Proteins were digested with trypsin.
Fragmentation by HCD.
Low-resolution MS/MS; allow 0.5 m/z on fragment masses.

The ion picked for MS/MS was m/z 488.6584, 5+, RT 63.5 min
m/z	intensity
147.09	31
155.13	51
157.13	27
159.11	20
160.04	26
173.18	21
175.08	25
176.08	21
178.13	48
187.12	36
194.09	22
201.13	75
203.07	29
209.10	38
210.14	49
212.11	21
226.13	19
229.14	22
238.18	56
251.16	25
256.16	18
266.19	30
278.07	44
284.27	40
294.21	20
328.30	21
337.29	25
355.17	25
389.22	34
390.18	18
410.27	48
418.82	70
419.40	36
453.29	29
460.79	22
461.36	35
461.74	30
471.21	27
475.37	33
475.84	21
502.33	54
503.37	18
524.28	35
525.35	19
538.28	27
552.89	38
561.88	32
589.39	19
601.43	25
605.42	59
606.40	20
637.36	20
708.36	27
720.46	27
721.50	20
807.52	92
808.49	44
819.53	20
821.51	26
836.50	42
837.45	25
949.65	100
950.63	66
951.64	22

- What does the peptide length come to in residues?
  23 amino acid residues.

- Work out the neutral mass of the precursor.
  2438.256 Da, found by subtracting 1.00728 from the m/z and multiplying the difference by 5.

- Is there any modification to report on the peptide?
  Modifications to report: none.

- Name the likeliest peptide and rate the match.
  1. KAVGHLDDLPGTLSDLSDLHAHK (0.99)

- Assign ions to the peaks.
  949.65 is b9+, 807.52 is y7+, 418.82 is b8++, 950.63 is b9+ isotope, 605.42 is y5+, 808.49 is y7+ isotope, 836.50 is b8+, 284.27 is y2+, 561.88 is y10++, 147.09 is y1+, 720.46 is y6+, 355.17 is y3+, 837.45 is b8+ isotope, 337.29 is y3-H2O+, 460.79 is y8++, 328.30 is a4+, 819.53 is b8-NH3+, 589.39 is b6-NH3+

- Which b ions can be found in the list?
  b8 and b9.

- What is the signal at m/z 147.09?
  What appears at m/z 147.09 is y1+, namely the last residue (K), charge 1+.

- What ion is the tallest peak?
  The identity of the m/z 949.65 peak is b9+: the first 9 residues (KAVGHLDDL), charge 1+.